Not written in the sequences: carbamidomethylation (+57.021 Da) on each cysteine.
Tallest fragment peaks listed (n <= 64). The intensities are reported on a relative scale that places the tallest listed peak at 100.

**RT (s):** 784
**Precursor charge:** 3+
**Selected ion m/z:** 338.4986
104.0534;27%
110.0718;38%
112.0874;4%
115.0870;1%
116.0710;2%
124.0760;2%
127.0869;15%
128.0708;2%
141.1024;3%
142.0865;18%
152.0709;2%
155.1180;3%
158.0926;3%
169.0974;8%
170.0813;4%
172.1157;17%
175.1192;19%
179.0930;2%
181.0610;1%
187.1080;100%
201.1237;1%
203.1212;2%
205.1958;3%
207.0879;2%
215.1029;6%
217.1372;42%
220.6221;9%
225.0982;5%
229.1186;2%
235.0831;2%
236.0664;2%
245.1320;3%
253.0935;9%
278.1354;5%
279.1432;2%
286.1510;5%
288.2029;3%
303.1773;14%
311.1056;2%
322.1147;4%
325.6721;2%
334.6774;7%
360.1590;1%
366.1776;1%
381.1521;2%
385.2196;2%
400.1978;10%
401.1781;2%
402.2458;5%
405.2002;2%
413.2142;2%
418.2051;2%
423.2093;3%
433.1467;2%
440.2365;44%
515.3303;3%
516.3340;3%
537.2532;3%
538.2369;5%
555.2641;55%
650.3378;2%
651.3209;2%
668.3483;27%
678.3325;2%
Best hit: DVMLDHQR
Match probability: 99%
Also possible: none
Molecular formula: C41H68N14O14S; Calculated mass: 1012.4760 Da; Intensity explained: 78%; Bonds covered: 6 of 7; Source protein: PR domain zinc finger protein 15 (PRDM15, P57071); Species: Homo sapiens; Order not fixed by the main ion series: D1-V2
Peak annotations: y1 +R (175.12), y2 +Q (303.18), y3 +H (440.24), y3++ (220.62), y4 +D (555.26), y4++ (278.14), y5 +L (668.35), y5++ (334.68), y6++ +M (400.20), b2 +DV (215.10), y1-NH3 (158.09), y2-NH3 (286.15), y3-NH3 (423.21), y4-H2O (537.25), y4-NH3 (538.24), y5-H2O (650.34), y5-NH3 (651.32), y5-H2O++ (325.67), a2 (187.11), int. LD-CO (201.12), int. ML-CO (217.14), int. DH-CO (225.10), int. LD (229.12), int. ML (245.13), int. DH (253.09), int. MLD (360.16), int. LDH (366.18), int. DHQ (381.15), immonium M (104.05), immonium H (110.07), immonium R-NH3 (112.09)

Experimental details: The sample under study is from Homo sapiens. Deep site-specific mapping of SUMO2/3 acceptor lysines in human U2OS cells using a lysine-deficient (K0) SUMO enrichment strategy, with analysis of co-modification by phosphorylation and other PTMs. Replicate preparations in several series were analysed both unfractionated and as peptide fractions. Sample details: strain: U2OS; material: cells; method: Q Exactive HF. Digestion enzyme: trypsin. Dissociation method: HCD.